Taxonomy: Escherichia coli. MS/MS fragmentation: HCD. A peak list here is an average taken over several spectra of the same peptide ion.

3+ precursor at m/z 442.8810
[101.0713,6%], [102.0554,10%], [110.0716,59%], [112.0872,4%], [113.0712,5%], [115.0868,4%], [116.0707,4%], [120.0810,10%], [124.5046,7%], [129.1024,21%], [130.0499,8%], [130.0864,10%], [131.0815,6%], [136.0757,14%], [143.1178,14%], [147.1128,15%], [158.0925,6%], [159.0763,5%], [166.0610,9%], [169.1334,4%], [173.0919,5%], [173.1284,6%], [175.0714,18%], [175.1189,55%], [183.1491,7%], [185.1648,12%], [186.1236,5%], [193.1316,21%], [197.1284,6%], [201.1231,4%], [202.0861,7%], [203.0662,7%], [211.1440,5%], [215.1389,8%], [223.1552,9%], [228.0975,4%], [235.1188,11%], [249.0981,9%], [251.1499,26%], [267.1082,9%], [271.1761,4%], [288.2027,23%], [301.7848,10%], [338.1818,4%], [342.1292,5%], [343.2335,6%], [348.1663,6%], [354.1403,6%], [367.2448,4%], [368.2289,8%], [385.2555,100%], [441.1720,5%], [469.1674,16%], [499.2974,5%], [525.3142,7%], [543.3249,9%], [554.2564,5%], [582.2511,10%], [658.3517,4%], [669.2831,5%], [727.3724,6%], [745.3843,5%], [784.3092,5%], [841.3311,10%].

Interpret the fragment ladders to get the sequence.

Precursor m/z 442.8810 at 3+ works out to 1325.621 Da neutral mass.

y ions: C-terminus first, starting mass water plus a proton (19.018):
y1 175.1189: +156.1011 = R
y2 288.2027: +113.0838 = L/I
y3 385.2555: +97.0528 = P
y5 543.3249: +158.0694 = a gap that fits A + S, or G + T (order open)
y6 658.3517: +115.0268 = D
y7 745.3843: +87.0326 = S
Difference between MH+ and the last y ion: 581.24 = an unassigned stretch

b series from the N-terminal end, starting value H+ (1.007):
b2 203.0662: +202.0589 = a gap that fits A + M, or C + V, or D + S (order open)
b4 469.1674: +266.1012 = a gap that fits E + H (order open)
b5 582.2511: +113.0837 = L/I
b6 669.2831: +87.0320 = S
b7 784.3092: +115.0261 = D
b8 841.3311: +57.0219 = G

The complement of y 385.2555 lies 101.05 from b 841.3311: T

Reading, N- to C-terminus: [gap 202.0589][gap 266.1012]LSDGTPLR (unresolved stretches are given as masses). L is written for L/I.

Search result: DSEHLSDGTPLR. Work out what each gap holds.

202.0589 = DS (calculated 202.059)
266.1012 = EH (calculated 266.102)
The peptide's calculated mass is 1325.621 Da.

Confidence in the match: 99%
Matched peaks:
mz,ion
175.12,y1
288.20,y2
385.26,y3
193.13,y3(2+)
543.32,y5
658.35,y6
745.38,y7
203.07,b2
469.17,b4
582.25,b5
669.28,b6
784.31,b7
841.33,b8
158.09,y1-17
271.18,y2-17
367.24,y3-18
368.23,y3-17
525.31,y5-18
727.37,y7-18
175.07,a2
441.17,a4
554.26,a5
131.08,internal-GT-28
159.08,internal-GT
173.13,internal-LS-28
183.15,internal-PL-28
201.12,internal-LS
211.14,internal-PL
223.16,internal-HL-28
249.10,internal-EH-18
251.15,internal-HL
267.11,internal-EH
338.18,internal-HLS
354.14,internal-SEH
102.06,imm E
110.07,imm H
112.09,imm R-17